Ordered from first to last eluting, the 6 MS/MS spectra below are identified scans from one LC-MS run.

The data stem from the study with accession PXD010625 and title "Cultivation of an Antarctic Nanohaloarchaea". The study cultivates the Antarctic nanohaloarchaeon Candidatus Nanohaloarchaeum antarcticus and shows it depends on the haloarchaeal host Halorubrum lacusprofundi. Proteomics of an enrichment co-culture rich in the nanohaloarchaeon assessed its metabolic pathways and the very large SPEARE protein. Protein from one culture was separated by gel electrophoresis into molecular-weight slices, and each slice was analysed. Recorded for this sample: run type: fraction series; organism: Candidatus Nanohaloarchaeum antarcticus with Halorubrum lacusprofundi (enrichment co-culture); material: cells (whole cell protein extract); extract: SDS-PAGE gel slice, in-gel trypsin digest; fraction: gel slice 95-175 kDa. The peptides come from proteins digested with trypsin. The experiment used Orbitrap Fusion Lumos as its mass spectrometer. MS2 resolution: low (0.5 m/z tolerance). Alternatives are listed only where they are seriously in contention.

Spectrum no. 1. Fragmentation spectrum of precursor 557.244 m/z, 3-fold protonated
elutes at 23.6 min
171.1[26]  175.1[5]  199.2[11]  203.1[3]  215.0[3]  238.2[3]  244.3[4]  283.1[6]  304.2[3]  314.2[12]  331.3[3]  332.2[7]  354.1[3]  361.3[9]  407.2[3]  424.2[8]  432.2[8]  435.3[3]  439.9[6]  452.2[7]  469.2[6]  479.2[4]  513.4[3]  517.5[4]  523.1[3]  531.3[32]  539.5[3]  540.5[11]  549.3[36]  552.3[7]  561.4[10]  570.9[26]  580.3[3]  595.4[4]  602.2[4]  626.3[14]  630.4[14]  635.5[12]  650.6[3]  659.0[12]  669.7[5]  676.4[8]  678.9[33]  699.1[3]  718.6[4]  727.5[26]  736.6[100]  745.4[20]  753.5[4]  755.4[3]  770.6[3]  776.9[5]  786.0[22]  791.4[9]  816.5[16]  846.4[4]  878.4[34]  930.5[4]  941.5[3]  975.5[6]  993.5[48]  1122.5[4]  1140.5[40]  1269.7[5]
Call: VVDSEFDSDDEKER, 0.99
Fragment ions: 175.1 y1, 304.2 y2, 561.4 y4, 676.4 y5, 791.4 y6, 878.4 y7, 439.9 y7^2, 993.5 y8, 1140.5 y9, 570.9 y9^2, 1269.7 y10, 635.5 y10^2, 678.9 y11^2, 736.6 y12^2, 786.0 y13^2, 199.2 b2, 314.2 b3, 1122.5 y9-18, 626.3 y10-18^2, 727.5 y12-18^2, 776.9 y13-18^2, 171.1 a2

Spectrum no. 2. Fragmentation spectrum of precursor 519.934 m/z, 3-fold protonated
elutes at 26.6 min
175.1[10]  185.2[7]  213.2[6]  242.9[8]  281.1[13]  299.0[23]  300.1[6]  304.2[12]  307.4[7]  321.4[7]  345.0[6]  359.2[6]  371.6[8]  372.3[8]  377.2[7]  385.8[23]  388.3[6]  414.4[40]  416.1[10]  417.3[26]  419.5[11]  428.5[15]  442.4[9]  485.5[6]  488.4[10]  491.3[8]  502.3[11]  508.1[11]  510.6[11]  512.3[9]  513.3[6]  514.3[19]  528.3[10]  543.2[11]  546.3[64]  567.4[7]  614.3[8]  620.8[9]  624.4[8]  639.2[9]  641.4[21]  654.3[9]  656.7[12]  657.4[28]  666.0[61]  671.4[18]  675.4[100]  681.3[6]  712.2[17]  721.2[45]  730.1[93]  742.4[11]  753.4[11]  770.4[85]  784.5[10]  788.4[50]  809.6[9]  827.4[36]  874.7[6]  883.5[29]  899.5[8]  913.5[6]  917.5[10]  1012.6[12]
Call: VQRQEELEELER, 0.99
Fragment ions: 175.1 y1, 304.2 y2, 417.3 y3, 546.3 y4, 675.4 y5, 788.4 y6, 917.5 y7, 666.0 y10^2, 730.1 y11^2, 512.3 b4, 641.4 b5, 321.4 b5^2, 770.4 b6, 883.5 b7, 442.4 b7^2, 1012.6 b8, 528.3 y4-18, 899.5 y7-18, 624.4 b5-17, 753.4 b6-17, 385.8 b6^2 or y6-18^2, 514.3 precursor-18^3

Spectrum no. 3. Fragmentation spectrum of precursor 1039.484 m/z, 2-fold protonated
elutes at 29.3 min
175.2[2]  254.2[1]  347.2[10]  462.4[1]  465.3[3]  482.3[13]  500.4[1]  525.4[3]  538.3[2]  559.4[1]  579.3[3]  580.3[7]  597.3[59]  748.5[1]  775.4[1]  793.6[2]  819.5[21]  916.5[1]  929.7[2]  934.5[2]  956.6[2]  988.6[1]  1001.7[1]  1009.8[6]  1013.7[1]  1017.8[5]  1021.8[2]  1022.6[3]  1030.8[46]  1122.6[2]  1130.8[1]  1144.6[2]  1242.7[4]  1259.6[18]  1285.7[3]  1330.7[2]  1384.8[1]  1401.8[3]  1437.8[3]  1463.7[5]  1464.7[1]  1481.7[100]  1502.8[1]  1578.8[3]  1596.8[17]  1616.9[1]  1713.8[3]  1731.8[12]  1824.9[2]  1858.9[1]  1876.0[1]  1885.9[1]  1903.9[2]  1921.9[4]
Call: RPLDDPVYGMDAATNDATR, 0.99
Fragment ions: 175.2 y1, 347.2 y3, 462.4 y4, 748.5 y7, 819.5 y8, 1122.6 y11, 1285.7 y12, 1481.7 y14, 1596.8 y15, 1824.9 y17, 1921.9 y18, 254.2 b2, 482.3 b4, 597.3 b5, 793.6 b7, 956.6 b8, 1013.7 b9, 1144.6 b10, 1259.6 b11, 1330.7 b12, 1401.8 b13, 1502.8 b14, 1731.8 b16, 1463.7 y14-18, 1578.8 y15-18, 465.3 b4-17, 579.3 b5-18, 580.3 b5-17, 1242.7 b11-17, 1713.8 b16-18, 1885.9 b18-18, 1030.8 precursor-18^2

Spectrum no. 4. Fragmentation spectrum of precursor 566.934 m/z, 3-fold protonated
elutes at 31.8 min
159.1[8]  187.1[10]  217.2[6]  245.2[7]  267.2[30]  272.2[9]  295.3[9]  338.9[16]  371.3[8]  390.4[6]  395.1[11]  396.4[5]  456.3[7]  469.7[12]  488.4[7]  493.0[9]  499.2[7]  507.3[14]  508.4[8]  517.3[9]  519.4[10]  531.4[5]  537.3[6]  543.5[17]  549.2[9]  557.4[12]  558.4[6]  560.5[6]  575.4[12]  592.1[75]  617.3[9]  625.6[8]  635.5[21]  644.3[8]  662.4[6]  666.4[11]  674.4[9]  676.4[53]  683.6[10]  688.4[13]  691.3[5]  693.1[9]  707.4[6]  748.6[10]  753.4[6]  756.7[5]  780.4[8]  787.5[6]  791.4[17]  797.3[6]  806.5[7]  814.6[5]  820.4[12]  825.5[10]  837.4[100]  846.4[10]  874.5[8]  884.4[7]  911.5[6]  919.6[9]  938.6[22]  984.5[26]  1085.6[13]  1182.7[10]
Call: ADENSPFFDPAHVPR, 0.99
Fragment ions: 272.2 y2, 371.3 y3, 676.4 y6, 338.9 y6^2, 791.4 y7, 938.6 y8, 469.7 y8^2, 1085.6 y9, 543.5 y9^2, 1182.7 y10, 592.1 y10^2, 395.1 y10^3, 635.5 y11^2, 814.6 y14^2, 187.1 b2, 517.3 b5, 683.6 y12-18^2, 159.1 a2

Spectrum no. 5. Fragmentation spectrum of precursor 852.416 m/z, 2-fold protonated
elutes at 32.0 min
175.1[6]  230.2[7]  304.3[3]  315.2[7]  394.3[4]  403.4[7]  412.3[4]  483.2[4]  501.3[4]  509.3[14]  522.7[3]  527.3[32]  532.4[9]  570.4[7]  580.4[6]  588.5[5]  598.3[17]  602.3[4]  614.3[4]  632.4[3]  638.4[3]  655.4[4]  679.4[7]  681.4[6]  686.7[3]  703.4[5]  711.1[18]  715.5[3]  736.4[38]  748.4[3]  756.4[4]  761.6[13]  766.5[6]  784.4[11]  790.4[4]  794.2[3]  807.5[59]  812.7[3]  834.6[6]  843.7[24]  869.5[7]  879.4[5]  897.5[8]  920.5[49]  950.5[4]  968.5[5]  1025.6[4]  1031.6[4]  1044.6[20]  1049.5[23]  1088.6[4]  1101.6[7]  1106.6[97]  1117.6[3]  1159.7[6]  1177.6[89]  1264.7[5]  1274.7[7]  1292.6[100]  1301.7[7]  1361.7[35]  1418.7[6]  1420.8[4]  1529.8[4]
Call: (pyro)-QATKDAGEIAGFEVER, 0.99
Fragment ions: 175.1 y1, 304.3 y2, 403.4 y3, 532.4 y4, 679.4 y5, 736.4 y6, 807.5 y7, 920.5 y8, 1049.5 y9, 1106.6 y10, 1177.6 y11, 1292.6 y12, 1420.8 y13, 711.1 y13^2, 761.6 y14^2, 412.3 b4, 527.3 b5, 598.3 b6, 655.4 b7, 784.4 b8, 897.5 b9, 968.5 b10, 1025.6 b11, 1301.7 b13, 1529.8 b15, 790.4 y7-17, 1031.6 y9-18, 1088.6 y10-18, 1159.7 y11-18, 1274.7 y12-18, 394.3 b4-18, 509.3 b5-18, 638.4 b7-17, 766.5 b8-18, 879.4 b9-18, 950.5 b10-18, 570.4 a6, 869.5 a9, 843.7 precursor-18^2

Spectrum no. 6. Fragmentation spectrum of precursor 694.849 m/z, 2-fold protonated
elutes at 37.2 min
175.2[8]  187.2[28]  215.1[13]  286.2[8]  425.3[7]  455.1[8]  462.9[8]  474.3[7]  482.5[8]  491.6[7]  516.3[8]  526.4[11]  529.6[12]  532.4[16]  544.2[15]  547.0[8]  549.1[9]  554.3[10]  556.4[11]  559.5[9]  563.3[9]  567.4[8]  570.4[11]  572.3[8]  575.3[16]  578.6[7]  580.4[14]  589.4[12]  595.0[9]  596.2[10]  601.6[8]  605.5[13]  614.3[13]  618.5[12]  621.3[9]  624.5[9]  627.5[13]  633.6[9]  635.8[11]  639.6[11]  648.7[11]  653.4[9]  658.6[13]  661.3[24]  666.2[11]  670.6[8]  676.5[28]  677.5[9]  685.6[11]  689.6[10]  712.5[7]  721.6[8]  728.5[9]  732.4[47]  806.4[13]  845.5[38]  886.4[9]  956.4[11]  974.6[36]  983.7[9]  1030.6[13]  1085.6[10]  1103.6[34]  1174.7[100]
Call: TLAEELAELEDR, 0.99
Fragment ions: 175.2 y1, 532.4 y4, 661.3 y5, 732.4 y6, 845.5 y7, 974.6 y8, 1103.6 y9, 1174.7 y10, 215.1 b2, 286.2 b3, 544.2 b5, 728.5 b7, 1085.6 y9-18, 526.4 b5-18, 187.2 a2, 516.3 a5